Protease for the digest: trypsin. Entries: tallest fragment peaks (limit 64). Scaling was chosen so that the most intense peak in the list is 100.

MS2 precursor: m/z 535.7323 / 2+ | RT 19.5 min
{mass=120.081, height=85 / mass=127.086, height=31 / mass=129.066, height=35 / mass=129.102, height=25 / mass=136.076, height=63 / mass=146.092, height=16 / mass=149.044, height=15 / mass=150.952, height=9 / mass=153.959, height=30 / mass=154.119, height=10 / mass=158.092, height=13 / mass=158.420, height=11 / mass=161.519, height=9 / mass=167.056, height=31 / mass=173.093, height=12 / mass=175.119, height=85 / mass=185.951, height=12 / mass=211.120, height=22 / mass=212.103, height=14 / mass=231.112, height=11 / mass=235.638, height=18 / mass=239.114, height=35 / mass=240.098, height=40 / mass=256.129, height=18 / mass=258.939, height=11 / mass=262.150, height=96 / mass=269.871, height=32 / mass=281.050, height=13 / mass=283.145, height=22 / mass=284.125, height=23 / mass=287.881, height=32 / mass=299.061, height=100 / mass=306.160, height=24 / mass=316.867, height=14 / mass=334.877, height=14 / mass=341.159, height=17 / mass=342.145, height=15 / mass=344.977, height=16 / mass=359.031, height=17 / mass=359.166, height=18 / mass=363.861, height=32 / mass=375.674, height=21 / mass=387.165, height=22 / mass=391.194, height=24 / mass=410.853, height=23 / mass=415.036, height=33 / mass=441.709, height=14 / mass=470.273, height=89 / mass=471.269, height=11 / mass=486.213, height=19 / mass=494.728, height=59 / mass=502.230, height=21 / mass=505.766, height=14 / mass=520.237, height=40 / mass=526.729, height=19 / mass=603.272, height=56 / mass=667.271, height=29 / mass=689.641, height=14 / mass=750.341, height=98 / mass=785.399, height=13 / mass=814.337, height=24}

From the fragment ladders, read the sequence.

The uncharged mass of the precursor at m/z 535.7323 (2+) is 1069.450 Da.

Start at 19.018 (water plus a proton) and follow the y series from the C-terminus:
y1 175.119: +156.101 = R
y2 262.150: +87.031 = S
y3 391.194: +129.044 = E
y4 520.237: +129.043 = E
y5 667.271: +147.034 = M(+15.99)
y6 814.337: +147.066 = F
Delta (MH+ - last y): 256.12 = tentatively Q + Q

Result: [gap 256.12]FM[+15.9949]EESR, incomplete where a mass is shown.

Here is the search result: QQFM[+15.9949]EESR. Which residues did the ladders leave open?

- QQ: calculated 256.117, observed 256.12
Calculated mass 1069.450 Da; observed 1069.450 Da.

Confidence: very high
Assigned peaks: y1 175.12; y2 262.15; y3 391.19; y4 520.24; y5 667.27; y6 814.34; y1-NH3 158.09; y4-H2O 502.23; y5-CH4SO 603.27; y6-CH4SO 750.34; b2-H2O 239.11; b2-NH3 240.10; b3-NH3 387.17; precursor-H2O++ 526.73; F immonium 120.08